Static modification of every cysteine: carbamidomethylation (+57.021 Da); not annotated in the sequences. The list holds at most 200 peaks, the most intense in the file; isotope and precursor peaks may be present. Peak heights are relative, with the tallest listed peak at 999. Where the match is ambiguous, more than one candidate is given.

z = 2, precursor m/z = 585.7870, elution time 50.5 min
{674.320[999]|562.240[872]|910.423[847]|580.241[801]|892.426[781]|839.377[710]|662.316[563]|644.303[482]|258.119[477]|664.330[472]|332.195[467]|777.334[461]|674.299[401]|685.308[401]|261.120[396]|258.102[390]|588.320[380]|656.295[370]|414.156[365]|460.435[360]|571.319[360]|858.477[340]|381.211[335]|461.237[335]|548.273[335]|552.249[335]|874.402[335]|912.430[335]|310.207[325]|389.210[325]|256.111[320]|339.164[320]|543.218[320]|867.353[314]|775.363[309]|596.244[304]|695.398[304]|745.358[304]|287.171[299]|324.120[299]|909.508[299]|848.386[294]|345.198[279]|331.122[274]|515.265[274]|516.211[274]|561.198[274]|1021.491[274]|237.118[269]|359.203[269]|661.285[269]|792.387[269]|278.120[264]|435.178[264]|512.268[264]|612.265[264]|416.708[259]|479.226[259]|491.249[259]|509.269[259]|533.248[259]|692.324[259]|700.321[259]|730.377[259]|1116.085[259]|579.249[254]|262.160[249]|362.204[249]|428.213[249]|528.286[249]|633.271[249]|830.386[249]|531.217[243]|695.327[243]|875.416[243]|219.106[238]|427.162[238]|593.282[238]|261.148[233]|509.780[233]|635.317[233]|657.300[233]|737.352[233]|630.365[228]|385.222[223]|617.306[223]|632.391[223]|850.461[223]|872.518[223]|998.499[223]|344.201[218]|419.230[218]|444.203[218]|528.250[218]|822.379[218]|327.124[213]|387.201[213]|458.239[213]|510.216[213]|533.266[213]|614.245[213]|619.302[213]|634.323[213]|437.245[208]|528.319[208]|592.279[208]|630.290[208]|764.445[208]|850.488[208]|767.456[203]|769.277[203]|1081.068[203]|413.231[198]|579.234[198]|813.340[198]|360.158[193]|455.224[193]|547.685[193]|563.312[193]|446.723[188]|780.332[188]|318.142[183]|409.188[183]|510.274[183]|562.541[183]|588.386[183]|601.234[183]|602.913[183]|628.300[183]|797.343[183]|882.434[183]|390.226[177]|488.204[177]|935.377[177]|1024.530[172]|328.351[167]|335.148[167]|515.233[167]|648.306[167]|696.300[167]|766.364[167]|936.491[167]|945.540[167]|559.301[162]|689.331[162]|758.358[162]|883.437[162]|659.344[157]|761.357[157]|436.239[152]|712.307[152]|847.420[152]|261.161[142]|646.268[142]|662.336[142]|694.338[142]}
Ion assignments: 261.15 y2 +LE; 509.27 y4 +FT; 695.33 y6 +GE; 839.38 y8 +GS; 332.20 b3 +AFL; 533.27 b6 +GSG; 662.32 b7 +E; 910.42 b9 +FT; 491.25 y4-H2O; 458.24 b5-H2O; 515.27 b6-H2O; 644.30 b7-H2O; 892.43 b9-H2O; 634.32 a7; 882.43 a9; 510.27 y4 iso1; 883.44 a9 iso1
Plausible peptides:
* AFLGSGEFTLE: 0.98
Theoretical neutral mass: 1169.5605 Da
Error: -0.9 ppm
Explained intensity: 15%
Bond coverage: 5 of 10
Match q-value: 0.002
Observed mass: 1169.559 Da
Order not shown by the fragments: A1-L3, G4-S5, F8-T9, L10-E11

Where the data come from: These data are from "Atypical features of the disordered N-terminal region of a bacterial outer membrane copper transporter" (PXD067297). In terms of species, the sample is from Caulobacter vibrioides NA1000. Sample details: strain: NA1000; medium: PYE. Peptides were generated by digestion with trypsin. Note that the instrument was timsTOF Pro.